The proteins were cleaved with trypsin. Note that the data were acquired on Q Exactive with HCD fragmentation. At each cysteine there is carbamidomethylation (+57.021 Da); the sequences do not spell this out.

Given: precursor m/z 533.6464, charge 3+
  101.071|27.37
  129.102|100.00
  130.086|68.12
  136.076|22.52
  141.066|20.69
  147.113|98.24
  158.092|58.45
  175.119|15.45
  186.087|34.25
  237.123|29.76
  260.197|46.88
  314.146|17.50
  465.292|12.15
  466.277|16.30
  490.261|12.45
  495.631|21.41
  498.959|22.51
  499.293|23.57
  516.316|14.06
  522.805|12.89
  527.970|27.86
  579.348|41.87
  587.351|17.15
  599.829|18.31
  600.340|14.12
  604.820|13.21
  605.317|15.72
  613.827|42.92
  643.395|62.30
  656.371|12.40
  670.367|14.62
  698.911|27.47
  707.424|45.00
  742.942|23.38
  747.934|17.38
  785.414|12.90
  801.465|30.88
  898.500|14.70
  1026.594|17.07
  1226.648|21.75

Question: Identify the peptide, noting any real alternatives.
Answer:
#1 NAQKIDREISAILK (very strong)

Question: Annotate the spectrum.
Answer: immonium Q = 101.071, y1-18 = 129.102, y1-17 = 130.086, y1 = 147.113, a2 = 158.092, b2 = 186.087, y2 = 260.197, b3 = 314.146, y8^2+ = 465.292, y13^3+ = 495.631, y9^2+ = 522.805, precursor-17^3+ = 527.970, y10^2+ = 579.348, b11-18^2+ = 604.820, b11-17^2+ = 605.317, b11^2+ = 613.827, y11^2+ = 643.395, b12^2+ = 670.367, y12-17^2+ = 698.911, y12^2+ = 707.424, y13^2+ = 742.942, y9-18 = 1026.594, b11 = 1226.648